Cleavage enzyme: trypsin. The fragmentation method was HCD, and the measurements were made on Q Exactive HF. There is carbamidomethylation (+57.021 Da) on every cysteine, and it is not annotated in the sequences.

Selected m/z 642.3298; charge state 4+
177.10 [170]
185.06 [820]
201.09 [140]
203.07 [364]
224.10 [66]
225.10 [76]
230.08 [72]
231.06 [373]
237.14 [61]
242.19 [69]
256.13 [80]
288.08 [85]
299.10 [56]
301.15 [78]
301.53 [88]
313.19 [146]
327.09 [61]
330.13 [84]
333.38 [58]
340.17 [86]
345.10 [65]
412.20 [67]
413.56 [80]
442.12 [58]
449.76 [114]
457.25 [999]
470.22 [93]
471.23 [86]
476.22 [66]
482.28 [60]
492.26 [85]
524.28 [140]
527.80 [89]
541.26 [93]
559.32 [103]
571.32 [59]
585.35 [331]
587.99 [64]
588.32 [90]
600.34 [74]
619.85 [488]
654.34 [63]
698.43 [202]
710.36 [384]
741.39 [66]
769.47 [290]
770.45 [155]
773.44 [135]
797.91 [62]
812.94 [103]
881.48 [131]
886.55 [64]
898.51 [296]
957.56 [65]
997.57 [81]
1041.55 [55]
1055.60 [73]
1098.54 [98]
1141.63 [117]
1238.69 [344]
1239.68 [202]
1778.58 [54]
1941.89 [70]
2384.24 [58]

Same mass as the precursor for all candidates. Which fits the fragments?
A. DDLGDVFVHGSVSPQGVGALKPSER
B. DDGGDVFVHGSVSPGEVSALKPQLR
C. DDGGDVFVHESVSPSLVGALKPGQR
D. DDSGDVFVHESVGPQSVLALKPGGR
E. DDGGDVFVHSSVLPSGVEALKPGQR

E; DDGGDVFVHSSVLPSGVEALKPGQR. The number of matched b and y ions is 6 for A, 7 for B, 11 for C, 2 for D and 20 for E.

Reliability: confident
Explained peaks: 457.25 (y(4)); 585.35 (y(5)); 698.43 (y(6)); 769.47 (y(7)); 898.51 (y(8)); 449.76 (y(8)^2); 997.57 (y(9)); 527.80 (y(10)^2); 1141.63 (y(11)); 571.32 (y(11)^2); 1238.69 (y(12)); 619.85 (y(12)^2); 413.56 (y(12)^3); 812.94 (y(16)^2); 881.48 (y(17)^2); 587.99 (y(17)^3); 741.39 (y(21)^3); 231.06 (b(2)); 288.08 (b(3)); 345.10 (b(4)); 327.09 (b(4)-H2O); 442.12 (b(5)-H2O); 203.07 (a(2)); 201.09 (internal EA); 225.10 (internal HS); 230.08 (internal DGG); 237.14 (internal VH); 242.19 (internal LK); 471.23 (internal FVHS); 541.26 (internal PSGVEA); 588.32 (y(17)^3 iso1)